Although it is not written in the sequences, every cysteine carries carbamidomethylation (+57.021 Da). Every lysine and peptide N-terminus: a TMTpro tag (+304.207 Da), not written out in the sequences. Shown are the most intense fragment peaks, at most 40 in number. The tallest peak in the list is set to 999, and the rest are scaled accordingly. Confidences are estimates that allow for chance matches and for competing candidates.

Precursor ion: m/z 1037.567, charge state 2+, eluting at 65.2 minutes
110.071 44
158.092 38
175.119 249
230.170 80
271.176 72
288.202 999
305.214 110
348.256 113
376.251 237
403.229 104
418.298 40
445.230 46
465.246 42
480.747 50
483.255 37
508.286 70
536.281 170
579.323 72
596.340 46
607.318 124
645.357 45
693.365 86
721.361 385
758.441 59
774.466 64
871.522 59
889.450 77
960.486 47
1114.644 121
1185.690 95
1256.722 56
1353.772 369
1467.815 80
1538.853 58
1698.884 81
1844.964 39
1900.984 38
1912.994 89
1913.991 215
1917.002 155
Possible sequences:
1) ACANPAAGSVILLEN(deam)LR (confidence 0.99)
Mods: deamidation on N15 | Molecular formula: C83[13C]7H153N23[15N]2O28S | Calculated mass: 2073.1213 Da | Matched intensity: 81% | Backbone bonds with an ion: 13 of 16 | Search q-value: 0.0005 | Protein match: Phosphoglycerate kinase 1 (PGK1, P00558) | Taxon: Homo sapiens | Order not shown by the fragments: G8-V10, L13-E14
Fragment matches: 288.202 y2 | 721.361 b4 | 1353.772 y13 | 175.119 y1 | 376.251 b1 | 536.281 b2 | 607.318 b3 | 1114.644 y10 | 348.256 a1 | 305.214 cleaved tag | 403.229 y3 | 1185.690 y11 | 693.365 a4 | 1698.884 y16 | 1467.815 y14 | 889.450 b6 | 271.176 y2-NH3 | 579.323 a3 | 508.286 a2 | 758.441 y6 | 871.522 y7 | 1538.853 y15 | 1256.722 y12 | 960.486 b7 | 645.357 y5 | 158.092 y1-NH3 | 483.255 int(PAAGSV)

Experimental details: Species sampled: Homo sapiens. Experimental condition: strain: PC3; fraction: 8. Protein cleavage by trypsin. MS/MS on Q Exactive, fragmentation by HCD.